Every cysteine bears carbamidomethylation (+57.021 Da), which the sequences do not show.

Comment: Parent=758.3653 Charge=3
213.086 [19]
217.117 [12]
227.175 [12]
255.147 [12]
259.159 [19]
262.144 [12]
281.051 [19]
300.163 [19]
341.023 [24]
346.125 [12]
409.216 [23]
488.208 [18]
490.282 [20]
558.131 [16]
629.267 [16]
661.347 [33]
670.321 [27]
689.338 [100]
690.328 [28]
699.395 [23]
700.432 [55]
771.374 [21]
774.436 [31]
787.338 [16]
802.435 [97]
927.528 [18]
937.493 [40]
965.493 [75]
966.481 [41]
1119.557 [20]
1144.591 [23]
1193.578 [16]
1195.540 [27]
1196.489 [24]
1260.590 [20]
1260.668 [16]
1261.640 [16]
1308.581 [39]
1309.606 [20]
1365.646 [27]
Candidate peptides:
1) RFAQGELYIDDGHTFNFDK | strong
Formula: C103H145N27O32
Calculated mass: 2272.0549 Da
Measured neutral mass: 2272.074 Da
Fragment assignments:
y2 262.144
a6 661.347
y5 670.321
b6 689.338
y6 771.374
b7 802.435
a8 937.493
b8 965.493
b10 1193.578
y11 1308.581
b12 1365.646

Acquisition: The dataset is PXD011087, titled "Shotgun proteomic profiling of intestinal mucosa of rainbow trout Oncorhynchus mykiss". Taxon: Oncorhynchus mykiss. Experimental condition: material: posterior intestinal mucosa; treatment: Yersinia ruckeri biotype 2 (A7959-11) bath exposure; time: 3 days post exposure; extract: FASP tryptic digest. The peptides come from proteins digested with trypsin. Instrument: TripleTOF 5600.